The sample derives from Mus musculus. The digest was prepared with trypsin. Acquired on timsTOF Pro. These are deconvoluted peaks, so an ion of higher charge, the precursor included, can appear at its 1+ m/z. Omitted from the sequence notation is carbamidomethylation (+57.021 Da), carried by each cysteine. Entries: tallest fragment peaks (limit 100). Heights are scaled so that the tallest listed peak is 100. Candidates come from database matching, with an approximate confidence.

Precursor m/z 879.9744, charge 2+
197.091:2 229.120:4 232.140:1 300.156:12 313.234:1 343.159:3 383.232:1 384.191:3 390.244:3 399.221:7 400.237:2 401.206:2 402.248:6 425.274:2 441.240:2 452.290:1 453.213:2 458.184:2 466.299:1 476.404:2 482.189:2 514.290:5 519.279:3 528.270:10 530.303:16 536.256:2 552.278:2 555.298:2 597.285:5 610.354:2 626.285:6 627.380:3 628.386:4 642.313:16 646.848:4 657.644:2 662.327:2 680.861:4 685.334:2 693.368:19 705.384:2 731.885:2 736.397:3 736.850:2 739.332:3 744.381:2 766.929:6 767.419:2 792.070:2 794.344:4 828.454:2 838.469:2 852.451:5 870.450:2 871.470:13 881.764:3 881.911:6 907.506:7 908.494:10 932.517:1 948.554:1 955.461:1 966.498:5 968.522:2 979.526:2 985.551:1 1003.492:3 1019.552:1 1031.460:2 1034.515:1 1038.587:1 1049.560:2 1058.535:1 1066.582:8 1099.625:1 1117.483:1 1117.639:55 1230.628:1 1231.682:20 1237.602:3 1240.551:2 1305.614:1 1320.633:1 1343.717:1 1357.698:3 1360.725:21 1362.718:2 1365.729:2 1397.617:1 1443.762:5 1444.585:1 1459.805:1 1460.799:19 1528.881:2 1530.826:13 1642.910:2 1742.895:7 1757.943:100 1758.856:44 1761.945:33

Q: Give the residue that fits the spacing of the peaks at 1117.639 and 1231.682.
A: The residue mass of asparagine (N) is 114.043, which matches the gap of 114.043.

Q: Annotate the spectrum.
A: y2 = 232.14 | y4 = 402.25 | y5 = 530.30 | y6 = 693.37 | y7 = 907.51 | y9 = 1117.64 | y10 = 1231.68 | y11 = 1360.73 | y11^2 = 680.86 | y12 = 1459.81 | y13 = 1530.83 | b2 = 229.12 | b3 = 300.16 | b4 = 399.22 | b5 = 528.27 | b6 = 642.31 | b8 = 852.45 | b9 = 1066.58 | b11 = 1357.70 | y11-NH3 = 1343.72 | b9-NH3 = 1049.56 | a9 = 1038.59 | precursor-NH3^2 = 871.47 | int(PIK[+86.0368]) = 425.27

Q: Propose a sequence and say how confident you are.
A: DLAVENPIK[+86.0368]YQGLGR
Assignment confidence: 90%